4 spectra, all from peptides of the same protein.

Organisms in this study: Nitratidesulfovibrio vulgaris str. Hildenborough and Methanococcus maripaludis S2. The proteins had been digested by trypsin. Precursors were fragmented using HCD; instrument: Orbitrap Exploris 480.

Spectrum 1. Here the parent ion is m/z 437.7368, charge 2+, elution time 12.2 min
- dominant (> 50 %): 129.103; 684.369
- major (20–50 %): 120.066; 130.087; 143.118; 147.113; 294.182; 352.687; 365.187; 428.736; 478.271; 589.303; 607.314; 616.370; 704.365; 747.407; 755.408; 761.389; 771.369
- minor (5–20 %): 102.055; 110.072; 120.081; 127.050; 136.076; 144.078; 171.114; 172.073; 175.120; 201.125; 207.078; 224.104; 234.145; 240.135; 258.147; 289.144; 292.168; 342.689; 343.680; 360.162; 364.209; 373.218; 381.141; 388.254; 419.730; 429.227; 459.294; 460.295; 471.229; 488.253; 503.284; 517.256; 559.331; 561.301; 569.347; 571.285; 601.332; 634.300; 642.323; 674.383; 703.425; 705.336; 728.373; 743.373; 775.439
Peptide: IGRIEDAT [probable]
Explained peaks: y(1)-H2O (102.055) | y(1) (120.066) | a(2) (143.118) | b(2) (171.114) | b(6)++ (342.689) | y(6)-H2O++ (343.680) | y(6)++ (352.687) | p-H2O++ (428.736) | p-NH3++ (429.227) | b(5) (569.347) | b(6) (684.369) | y(6) (704.365) | y(7)-H2O (743.373) | b(7) (755.408) | y(7) (761.389)

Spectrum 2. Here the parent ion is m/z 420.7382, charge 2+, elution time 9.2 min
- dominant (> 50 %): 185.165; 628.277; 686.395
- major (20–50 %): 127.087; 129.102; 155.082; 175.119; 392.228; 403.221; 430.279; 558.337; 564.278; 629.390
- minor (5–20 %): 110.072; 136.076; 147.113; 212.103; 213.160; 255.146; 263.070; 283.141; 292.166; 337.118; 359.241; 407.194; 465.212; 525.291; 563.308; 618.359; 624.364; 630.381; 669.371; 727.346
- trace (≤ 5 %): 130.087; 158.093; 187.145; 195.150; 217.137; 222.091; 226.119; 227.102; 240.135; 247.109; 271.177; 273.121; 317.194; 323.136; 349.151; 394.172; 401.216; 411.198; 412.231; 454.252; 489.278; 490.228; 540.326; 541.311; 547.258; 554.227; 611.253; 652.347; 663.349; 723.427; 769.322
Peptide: GPGAQAAIR [secure]
Explained peaks: a(2) (127.087) | b(2) (155.082) | y(1)-NH3 (158.093) | y(1) (175.119) | b(3) (212.103) | int(PGA) (226.119) | a(4) (255.146) | y(2)-NH3 (271.177) | b(4) (283.141) | y(3) (359.241) | y(8)++ (392.228) | b(5)-NH3 (394.172) | b(5) (411.198) | y(4) (430.279) | b(6)-NH3 (465.212) | y(5)-NH3 (541.311) | y(5) (558.337) | y(7)-NH3 (669.371) | y(7) (686.395)

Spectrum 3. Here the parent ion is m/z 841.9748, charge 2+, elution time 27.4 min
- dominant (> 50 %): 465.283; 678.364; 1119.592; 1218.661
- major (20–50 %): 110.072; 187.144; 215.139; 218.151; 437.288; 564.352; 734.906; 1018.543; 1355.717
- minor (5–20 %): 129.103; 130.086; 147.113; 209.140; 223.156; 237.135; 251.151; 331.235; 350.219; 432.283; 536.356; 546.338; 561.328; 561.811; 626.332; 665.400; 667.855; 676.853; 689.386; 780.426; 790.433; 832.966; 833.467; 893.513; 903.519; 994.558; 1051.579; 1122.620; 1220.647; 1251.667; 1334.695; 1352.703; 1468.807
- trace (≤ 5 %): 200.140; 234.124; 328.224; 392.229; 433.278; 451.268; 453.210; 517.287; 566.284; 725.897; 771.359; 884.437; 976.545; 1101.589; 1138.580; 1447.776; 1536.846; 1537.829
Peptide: TILHVTDLTGAETIAK [secure]
Explained peaks: H immonium (110.072) | y(1)-H2O (129.103) | y(1)-NH3 (130.086) | y(1) (147.113) | a(2) (187.144) | y(2)-H2O (200.140) | int(HV-CO) (209.140) | b(2) (215.139) | y(2) (218.151) | int(LH-CO) (223.156) | int(HV) (237.135) | int(LH) (251.151) | b(3) (328.224) | y(3) (331.235) | int(LHV) (350.219) | y(4) (432.283) | a(4) (437.288) | int(LHVT) (451.268) | int(HVTD) (453.210) | b(4) (465.283) | b(10)-H2O++ (517.287) | a(5) (536.356) | b(5)-H2O (546.338) | y(5) (561.328) | b(11)++ (561.811) | b(5) (564.352) | b(12)++ (626.332) | b(6) (665.400) | b(13)-H2O++ (667.855) | b(13)++ (676.853) | y(13)++ (678.364) | y(7) (689.386) | y(14)-H2O++ (725.897) | y(14)++ (734.906) | b(7) (780.426) | y(8) (790.433) | p-H2O++ (832.966) | p-H2O++ isotope (833.467) | b(8) (893.513) | y(9) (903.519) | b(9)-H2O (976.545) | b(9) (994.558) | y(10) (1018.543) | b(10) (1051.579) | y(11)-H2O (1101.589) | y(11) (1119.592) | b(11) (1122.620) | y(12) (1218.661) | b(12) (1251.667) | b(13)-H2O (1334.695) | b(13) (1352.703) | y(13) (1355.717) | b(14)-H2O (1447.776) | y(14) (1468.807)

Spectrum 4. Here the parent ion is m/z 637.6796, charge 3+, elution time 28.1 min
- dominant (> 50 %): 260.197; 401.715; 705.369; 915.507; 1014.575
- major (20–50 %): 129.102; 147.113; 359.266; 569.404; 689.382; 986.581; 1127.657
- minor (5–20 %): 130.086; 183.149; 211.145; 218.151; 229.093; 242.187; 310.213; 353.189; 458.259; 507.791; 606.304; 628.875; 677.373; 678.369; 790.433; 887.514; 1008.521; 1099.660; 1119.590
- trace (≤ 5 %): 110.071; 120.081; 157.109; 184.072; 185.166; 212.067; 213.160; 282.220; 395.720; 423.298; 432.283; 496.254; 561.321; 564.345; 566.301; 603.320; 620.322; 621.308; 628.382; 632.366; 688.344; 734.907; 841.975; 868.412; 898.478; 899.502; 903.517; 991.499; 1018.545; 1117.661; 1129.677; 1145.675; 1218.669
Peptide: NNTILHVTDLTGAETIAK [secure]
Explained peaks: H immonium (110.071) | y(1)-H2O (129.102) | y(1)-NH3 (130.086) | y(1) (147.113) | b(2)-NH3 (212.067) | y(2) (218.151) | b(2) (229.093) | y(8)++ (395.720) | y(4) (432.283) | b(9)-NH3++ (496.254) | y(5) (561.321) | b(11)-NH3++ (603.320) | y(6) (632.366) | y(13)++ (678.369) | y(7) (689.382) | y(14)++ (734.907) | y(8) (790.433) | y(16)++ (841.975) | y(9) (903.517) | b(9)-NH3 (991.499) | b(9) (1008.521) | y(10) (1018.545) | y(11) (1119.590) | y(12) (1218.669)

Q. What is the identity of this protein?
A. Small ribosomal subunit protein uS11 (rps11, Q6LXM9, Methanococcus maripaludis).

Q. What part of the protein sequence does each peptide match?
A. NNTILHVTDLTGAETIAK (15-32), TILHVTDLTGAETIAK (17-32), GPGAQAAIR (86-94), IGRIEDAT (103-110).

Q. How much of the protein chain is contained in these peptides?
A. 35 of 124 residues; coverage 28%.